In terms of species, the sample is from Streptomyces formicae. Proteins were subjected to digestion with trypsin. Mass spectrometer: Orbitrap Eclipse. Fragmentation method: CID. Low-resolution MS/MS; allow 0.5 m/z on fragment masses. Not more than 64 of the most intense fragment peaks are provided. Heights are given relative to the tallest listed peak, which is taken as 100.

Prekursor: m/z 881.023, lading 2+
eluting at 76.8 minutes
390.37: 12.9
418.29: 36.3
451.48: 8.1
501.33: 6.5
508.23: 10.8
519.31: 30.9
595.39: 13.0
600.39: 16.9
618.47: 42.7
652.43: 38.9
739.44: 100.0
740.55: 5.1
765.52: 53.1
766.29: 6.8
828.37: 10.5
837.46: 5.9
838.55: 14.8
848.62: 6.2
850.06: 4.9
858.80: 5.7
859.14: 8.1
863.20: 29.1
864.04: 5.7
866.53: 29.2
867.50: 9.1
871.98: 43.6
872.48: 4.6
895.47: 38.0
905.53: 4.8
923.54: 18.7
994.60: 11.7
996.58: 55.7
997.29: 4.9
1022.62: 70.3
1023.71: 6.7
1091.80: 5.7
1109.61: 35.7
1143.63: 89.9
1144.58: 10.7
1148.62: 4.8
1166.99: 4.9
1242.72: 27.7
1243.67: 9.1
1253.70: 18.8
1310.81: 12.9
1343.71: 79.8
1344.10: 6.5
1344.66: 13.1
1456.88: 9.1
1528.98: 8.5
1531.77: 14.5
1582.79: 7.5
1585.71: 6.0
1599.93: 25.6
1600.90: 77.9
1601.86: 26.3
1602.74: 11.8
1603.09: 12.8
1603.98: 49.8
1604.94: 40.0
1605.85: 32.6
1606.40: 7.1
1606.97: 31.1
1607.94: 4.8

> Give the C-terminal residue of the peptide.
It is lysine (K).

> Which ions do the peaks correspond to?
451.48 y1 +K(+304.21) | 508.23 y2 +G | 595.39 y3 +S | 652.43 y4 +G | 739.44 y5 +S | 895.47 y7 +GV | 996.58 y8 +T | 1143.63 y9 +F | 1242.72 y10 +V | 1343.71 y11 +T | 418.29 b1 +(+304.21)-L | 519.31 b2 +T | 618.47 b3 +V | 765.52 b4 +F | 866.53 b5 +T | 923.54 b6 +G | 1022.62 b7 +V | 1109.61 b8 +S | 1253.70 b10 +GS | 1310.81 b11 +G | 501.33 b2-H2O | 600.39 b3-H2O | 848.62 b5-H2O | 905.53 b6-H2O | 1148.62 b9-H2O | 390.37 a1 | 994.60 a7 | 838.55 y6 or a5 | 871.98 precursor-H2O^2+ | 740.55 y5 isotope | 867.50 b5 isotope | 1023.71 b7 isotope | 1144.58 y9 isotope | 1243.67 y10 isotope

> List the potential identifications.
(+304.21)-LTVFTGVSGSGK(+304.21)
Confidence: high

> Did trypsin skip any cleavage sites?
No missed cleavages.

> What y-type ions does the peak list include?
y1, y2, y3, y4, y5, y7, y8, y9, y10 and y11.